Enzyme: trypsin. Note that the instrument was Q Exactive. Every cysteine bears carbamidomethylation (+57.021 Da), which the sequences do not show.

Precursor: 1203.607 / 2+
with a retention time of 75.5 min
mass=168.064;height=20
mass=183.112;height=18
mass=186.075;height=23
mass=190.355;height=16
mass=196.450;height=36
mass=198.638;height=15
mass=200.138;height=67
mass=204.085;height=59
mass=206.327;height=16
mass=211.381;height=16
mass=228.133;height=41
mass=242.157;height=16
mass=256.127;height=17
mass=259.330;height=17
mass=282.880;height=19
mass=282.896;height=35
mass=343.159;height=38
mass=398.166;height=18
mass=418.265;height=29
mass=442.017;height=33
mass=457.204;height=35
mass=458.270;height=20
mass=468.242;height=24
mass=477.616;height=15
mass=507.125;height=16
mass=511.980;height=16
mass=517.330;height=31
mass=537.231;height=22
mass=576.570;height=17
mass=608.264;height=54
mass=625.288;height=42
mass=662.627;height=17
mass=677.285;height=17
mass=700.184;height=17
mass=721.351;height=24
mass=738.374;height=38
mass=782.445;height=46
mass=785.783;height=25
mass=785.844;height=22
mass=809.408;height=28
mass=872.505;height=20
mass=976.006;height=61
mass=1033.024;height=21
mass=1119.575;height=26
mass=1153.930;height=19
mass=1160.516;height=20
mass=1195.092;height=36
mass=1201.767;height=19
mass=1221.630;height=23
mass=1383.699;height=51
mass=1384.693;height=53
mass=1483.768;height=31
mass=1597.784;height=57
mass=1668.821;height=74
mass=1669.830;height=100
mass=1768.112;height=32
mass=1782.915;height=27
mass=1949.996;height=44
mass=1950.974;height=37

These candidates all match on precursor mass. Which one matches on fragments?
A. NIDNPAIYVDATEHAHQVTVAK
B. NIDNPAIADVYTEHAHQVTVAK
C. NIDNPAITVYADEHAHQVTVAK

B fits best. For the b and y ions, the match counts are 11 for A, 14 for B and 11 for C.

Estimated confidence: confident, 99%
Fragment ions: 200.14 a2; 228.13 b2; 343.16 b3; 398.17 internal DNPA; 418.27 y4; 457.20 b4; 468.24 internal PAIAD; 517.33 y5; 537.23 b5-NH3; 608.26 b6-NH3; 625.29 b6; 721.35 b7-NH3; 738.37 b7; 782.45 y7; 809.41 b8; 1119.58 y10; 1195.09 precursor-NH3++; 1383.70 y12; 1384.69 y12 13C; 1597.78 y14; 1668.82 y15; 1669.83 y15 13C; 1950.00 y18